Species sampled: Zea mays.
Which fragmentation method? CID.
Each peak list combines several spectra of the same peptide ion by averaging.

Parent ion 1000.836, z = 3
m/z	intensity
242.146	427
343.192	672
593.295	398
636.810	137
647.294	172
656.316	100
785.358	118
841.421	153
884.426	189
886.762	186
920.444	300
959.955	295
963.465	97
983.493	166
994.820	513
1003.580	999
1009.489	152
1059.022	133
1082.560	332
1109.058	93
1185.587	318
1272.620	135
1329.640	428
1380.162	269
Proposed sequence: IQTPTDEVVVPYDTVASPPEDLEETKK
Assignment confidence: 0.90
Matched intensity: 80%; Order taken from the database: I1-Q2, P4-D6, P11-A16, P18-K27
Peak identities:
b2 242.146
b3 343.192
y10^2 593.295
y11^2 636.810
int(PYDTVA) 647.294
b6 656.316
b7 785.358
b8 884.426
y24^3 886.762
y25^3 920.444
y17^2 959.955
b9 983.493
parent-18^3 994.820
y18^2 1009.489
y19^2 1059.022
b10 1082.560
y10 1185.587
y11 1272.620
y24^2 1329.640
y25^2 1380.162